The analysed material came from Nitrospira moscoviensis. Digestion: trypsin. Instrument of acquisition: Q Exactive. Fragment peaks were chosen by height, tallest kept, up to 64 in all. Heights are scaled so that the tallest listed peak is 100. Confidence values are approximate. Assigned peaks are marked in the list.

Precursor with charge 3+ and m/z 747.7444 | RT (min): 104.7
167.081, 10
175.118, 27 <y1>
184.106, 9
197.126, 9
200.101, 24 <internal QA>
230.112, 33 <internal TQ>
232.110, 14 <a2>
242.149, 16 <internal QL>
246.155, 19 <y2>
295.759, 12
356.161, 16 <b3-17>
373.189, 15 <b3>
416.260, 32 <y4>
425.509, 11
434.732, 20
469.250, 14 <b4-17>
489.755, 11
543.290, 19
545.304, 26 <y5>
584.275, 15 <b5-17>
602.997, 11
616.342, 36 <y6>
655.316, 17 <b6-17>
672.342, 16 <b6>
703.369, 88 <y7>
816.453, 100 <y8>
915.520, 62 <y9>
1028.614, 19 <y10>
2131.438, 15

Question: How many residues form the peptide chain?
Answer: Residues: 21.

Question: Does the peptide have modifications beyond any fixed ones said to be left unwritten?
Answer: No, none.

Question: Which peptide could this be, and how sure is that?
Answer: QMLLDALTQAQLVLSAEGLAR
Est. probability: 99%
Other candidates: nothing close

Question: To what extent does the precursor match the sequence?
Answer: That is an error of -3.8 ppm, since the calculated m/z is 747.7472.

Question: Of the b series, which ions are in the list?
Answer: b3 and b6.